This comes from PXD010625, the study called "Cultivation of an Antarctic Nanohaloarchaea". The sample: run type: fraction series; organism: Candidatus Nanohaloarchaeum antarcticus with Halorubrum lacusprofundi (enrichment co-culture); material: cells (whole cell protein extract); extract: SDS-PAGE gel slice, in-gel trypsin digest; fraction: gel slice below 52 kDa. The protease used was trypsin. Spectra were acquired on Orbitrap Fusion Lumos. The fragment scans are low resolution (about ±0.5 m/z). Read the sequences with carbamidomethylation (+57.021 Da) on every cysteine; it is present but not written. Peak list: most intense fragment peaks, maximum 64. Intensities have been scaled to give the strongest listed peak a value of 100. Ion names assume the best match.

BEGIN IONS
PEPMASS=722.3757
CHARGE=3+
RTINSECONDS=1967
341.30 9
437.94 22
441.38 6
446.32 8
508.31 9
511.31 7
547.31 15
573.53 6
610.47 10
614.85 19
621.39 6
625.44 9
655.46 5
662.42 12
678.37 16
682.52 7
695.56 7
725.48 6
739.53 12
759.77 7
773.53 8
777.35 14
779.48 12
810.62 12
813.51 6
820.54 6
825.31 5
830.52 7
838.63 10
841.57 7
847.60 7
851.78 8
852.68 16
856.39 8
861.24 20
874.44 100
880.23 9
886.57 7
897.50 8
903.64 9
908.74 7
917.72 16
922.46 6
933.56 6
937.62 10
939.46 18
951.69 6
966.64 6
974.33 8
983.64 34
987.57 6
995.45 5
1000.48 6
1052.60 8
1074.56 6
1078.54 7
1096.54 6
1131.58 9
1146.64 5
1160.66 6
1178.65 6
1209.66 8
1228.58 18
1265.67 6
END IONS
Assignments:
  341.30 b3
  437.94 y8++
  446.32 y4
  511.31 b5
  547.31 y5
  610.47 b6
  614.85 y12++
  662.42 y6
  739.53 b7
  777.35 y7
  851.78 b17-H2O++
  856.39 y17++ or y8-H2O
  874.44 y8
  937.62 b9
  987.57 y9
  1074.56 y10
  1131.58 y11
  1160.66 b12-H2O
  1178.65 b12
  1228.58 y12
Peptide call: LVQIGVEPTPGSLPDDTPSSR (very high, 99%)
Chemical formula: C93H153N25O34; Mass error: +1.9 ppm; Cleavages seen: 13 of 20; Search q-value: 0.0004; Order not fixed by the main ion series: L1-Q3, I4-G5, P8-T9, P18-R21